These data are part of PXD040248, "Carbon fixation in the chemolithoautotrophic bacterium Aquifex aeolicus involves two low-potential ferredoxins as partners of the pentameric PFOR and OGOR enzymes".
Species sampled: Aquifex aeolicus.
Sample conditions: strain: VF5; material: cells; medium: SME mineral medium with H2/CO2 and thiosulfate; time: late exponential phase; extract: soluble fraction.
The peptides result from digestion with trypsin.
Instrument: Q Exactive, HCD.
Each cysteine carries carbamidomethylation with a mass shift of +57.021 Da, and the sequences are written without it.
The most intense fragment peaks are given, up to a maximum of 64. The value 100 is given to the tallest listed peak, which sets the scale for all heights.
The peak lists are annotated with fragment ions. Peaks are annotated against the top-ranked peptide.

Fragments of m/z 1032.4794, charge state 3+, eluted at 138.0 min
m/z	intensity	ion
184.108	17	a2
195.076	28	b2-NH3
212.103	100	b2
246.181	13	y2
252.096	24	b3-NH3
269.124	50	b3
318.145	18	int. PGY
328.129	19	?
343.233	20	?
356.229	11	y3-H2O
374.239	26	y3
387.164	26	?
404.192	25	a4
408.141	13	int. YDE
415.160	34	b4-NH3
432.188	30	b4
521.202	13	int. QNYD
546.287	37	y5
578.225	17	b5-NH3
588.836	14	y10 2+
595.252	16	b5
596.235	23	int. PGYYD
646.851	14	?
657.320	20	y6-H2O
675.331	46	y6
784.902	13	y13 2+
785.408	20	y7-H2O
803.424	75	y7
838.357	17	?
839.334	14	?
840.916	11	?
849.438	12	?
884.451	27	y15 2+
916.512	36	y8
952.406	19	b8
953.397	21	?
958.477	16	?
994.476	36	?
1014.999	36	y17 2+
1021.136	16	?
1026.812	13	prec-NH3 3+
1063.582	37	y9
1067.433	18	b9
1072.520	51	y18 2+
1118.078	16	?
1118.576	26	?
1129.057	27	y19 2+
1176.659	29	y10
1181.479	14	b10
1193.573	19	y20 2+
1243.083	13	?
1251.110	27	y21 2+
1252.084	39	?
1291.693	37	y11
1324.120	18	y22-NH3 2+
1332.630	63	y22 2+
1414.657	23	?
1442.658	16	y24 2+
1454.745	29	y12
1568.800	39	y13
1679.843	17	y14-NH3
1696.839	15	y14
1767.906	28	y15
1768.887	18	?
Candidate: NPGYYDEIDNFAQNYDLFIKEGDQVK
Estimated confidence: firm, 99%
PTMs: none
Calculated mass: 3094.4196 Da
Precursor error: -1.0 ppm
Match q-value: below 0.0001
Precursor neutral mass: 3094.416 Da
Residues whose order the peaks leave open: N1-P2, G22-D23, V25-K26